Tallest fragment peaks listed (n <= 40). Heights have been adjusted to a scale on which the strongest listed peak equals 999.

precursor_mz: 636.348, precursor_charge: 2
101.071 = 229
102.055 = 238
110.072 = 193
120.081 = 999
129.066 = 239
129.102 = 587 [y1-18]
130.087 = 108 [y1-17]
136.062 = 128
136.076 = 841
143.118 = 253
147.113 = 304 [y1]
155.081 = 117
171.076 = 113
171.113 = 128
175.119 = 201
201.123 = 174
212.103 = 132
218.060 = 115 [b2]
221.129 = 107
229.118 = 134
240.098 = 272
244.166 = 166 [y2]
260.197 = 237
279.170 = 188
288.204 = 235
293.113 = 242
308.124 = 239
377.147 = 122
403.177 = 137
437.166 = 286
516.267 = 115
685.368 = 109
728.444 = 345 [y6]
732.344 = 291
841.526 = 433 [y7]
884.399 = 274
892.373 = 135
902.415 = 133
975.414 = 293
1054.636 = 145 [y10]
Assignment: GC[Carbamidomethyl]GGVITLNRPK
Estimated confidence: 0.90
Elemental formula: C53H94N18O16S; Theoretical neutral mass: 1270.6816 Da; Intensity explained: 23%; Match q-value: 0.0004; Order not fixed by the main ion series: G1-C2, G3-V5, T7-R10

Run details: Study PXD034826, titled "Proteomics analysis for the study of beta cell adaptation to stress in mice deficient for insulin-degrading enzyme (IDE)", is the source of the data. In terms of species, the sample is from Mus musculus. Recorded for this sample: strain: NOD; material: pancreatic islets. The protein sample was treated with trypsin for digestion. The mass spectrometer used for acquisition was timsTOF. Processing: isotope clusters collapsed and converted to charge 1; other peaks left as measured.